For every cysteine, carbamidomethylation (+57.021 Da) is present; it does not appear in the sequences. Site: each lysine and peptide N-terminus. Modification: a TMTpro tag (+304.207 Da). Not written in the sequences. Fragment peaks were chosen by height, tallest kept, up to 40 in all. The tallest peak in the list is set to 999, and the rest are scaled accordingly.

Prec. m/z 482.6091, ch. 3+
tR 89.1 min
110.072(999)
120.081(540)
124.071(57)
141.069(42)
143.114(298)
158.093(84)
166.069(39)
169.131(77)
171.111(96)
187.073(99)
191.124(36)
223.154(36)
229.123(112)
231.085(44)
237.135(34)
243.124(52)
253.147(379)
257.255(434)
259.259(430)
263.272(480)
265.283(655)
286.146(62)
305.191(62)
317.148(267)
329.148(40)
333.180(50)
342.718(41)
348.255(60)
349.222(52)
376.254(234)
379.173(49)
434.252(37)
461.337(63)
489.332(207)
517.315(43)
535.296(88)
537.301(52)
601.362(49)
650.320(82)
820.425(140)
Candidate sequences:
- ALHGLDAAAFR 0.99
Chemical formula: C59[13C]7H105N17[15N]2O17 | Share of listed intensity explained: 39% | Bond coverage: 4 of 10 | Observed mass: 1444.805 Da
Ions assigned: 110.07: imm. H | 120.08: imm. F | 158.09: y1-NH3 | 171.11: int GL | 317.15: y6-NH3^2 | 348.26: a1 | 461.34: a2 | 489.33: b2 | 535.30: y5 | 650.32: y6 | 820.43: y8

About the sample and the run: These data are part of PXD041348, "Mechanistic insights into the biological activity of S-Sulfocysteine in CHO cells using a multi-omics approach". Sample organism: Cricetulus griseus. Conditions of this sample: run type: fraction series; strain: CHO-K1 GS; material: cells; extract: tryptic peptides, high pH reversed-phase fraction; fraction: fraction 3. Proteins were subjected to digestion with trypsin. These spectra were measured on timsTOF Pro.